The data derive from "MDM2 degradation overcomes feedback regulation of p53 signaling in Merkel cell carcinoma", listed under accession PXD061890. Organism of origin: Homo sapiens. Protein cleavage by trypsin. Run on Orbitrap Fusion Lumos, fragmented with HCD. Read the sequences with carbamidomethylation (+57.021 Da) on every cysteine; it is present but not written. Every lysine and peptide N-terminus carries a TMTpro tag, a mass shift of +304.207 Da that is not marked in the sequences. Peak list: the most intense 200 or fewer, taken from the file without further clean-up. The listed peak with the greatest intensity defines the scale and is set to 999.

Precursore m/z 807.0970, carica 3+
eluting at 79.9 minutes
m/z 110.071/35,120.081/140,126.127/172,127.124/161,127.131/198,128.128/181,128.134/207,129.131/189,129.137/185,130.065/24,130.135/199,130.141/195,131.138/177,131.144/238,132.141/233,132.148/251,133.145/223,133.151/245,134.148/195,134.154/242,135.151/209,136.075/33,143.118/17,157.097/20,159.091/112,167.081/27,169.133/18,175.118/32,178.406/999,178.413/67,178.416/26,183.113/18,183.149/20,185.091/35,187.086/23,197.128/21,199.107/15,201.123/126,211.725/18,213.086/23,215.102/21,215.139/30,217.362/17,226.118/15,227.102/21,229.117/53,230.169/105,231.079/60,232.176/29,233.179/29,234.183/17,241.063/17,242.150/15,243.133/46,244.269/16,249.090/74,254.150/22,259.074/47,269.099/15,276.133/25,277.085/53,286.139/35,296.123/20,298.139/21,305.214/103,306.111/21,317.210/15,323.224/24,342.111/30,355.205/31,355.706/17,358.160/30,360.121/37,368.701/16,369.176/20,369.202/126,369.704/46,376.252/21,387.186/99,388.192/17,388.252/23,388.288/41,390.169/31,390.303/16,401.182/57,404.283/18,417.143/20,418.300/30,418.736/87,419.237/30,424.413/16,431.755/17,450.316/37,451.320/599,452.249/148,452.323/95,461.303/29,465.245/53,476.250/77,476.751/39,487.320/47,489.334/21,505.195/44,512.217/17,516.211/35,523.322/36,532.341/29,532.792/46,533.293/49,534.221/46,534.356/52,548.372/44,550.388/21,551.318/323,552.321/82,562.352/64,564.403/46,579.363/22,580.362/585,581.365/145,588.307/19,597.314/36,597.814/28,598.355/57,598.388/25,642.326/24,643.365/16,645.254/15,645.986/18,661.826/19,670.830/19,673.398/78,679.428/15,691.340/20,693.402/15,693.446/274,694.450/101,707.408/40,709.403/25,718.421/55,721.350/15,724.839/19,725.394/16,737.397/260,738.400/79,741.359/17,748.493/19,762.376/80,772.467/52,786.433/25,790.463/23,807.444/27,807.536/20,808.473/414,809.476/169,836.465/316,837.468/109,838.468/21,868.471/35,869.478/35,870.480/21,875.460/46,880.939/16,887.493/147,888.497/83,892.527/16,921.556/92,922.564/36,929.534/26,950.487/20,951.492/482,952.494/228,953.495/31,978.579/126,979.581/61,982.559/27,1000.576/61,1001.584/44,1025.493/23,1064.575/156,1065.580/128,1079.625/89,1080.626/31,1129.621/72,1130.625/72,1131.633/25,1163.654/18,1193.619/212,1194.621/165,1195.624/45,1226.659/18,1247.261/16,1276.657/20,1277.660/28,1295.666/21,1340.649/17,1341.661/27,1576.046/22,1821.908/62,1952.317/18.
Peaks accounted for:
y1 +K: 451.32
y2 +E: 580.36
y3 +I: 693.45
y5 +LD: 921.56
y6 +G: 978.58
y7 +T: 1079.63
y8 +M(+15.99): 1226.66
b1 +M(+15.99): 452.25
b2 +V: 551.32
b3 +W: 737.40
b4 +V: 836.47
b5 +D: 951.49
b6 +L: 1064.58
b7 +E: 1193.62
b8 +M(+15.99): 1340.65
y2-H2O: 562.35
y4-H2O: 790.46
b2-CH4SO: 487.32
b3-CH4SO: 673.40
b4-CH4SO: 772.47
b5-CH4SO: 887.49
b6-CH4SO: 1000.58
b7-CH4SO: 1129.62
b8-CH4SO: 1276.66
b13-H2O: 1821.91
a2: 523.32
a3: 709.40
a4: 808.47
internal DL-CO: 201.12
internal VD: 215.10
internal LE-CO: 215.14
internal DL: 229.12
internal M(+15.99)T-H2O: 231.08
internal LE: 243.13
internal M(+15.99)T: 249.09
internal EM(+15.99)-H2O: 259.07
internal EM(+15.99): 277.09
internal GLD: 286.14
internal M(+15.99)TG: 306.11
internal DLE: 358.16
internal TGLD: 387.19
internal LEM(+15.99): 390.17
internal WVD: 401.18
internal DLEM(+15.99): 505.20
immonium W: 159.09
cleaved tag: 305.21
reporter: 126.13
reporter: 127.12
reporter: 127.13
reporter: 128.13
reporter: 128.13
reporter: 129.13
reporter: 129.14
reporter: 130.14
reporter: 130.14
reporter: 131.14
reporter: 131.14
reporter: 132.14
reporter: 132.15
reporter: 133.15
reporter: 133.15
reporter: 134.15
reporter: 134.15
reporter: 135.15
internal TGLD+i: 388.19
y1+i: 452.32
b2+i: 552.32
y2+i: 581.37
y3+i: 694.45
b3+i: 738.40
a4+i: 809.48
b4+i: 837.47
b4+2i: 838.47
b5-CH4SO+i: 888.50
y5+i: 922.56
b5+i: 952.49
b5+2i: 953.50
y6+i: 979.58
b6-CH4SO+i: 1001.58
b6+i: 1065.58
y7+i: 1080.63
b7-CH4SO+i: 1130.63
b7-CH4SO+2i: 1131.63
b7+i: 1194.62
b7+2i: 1195.62
b8-CH4SO+i: 1277.66
b8+i: 1341.66
Match: M(+15.99)VWVDLEM(+15.99)TGLDIEK - 0.99
Modifications: oxidation on M1 and oxidation on M8 | Calculated mass: 2418.2672 Da | Precursor error: +0.8 ppm | Matched intensity: 72% | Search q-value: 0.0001 | Protein: Oligoribonuclease, mitochondrial (REXO2, Q9Y3B8) | Position in protein: 43-57 | Precursor neutral mass: 2418.269 Da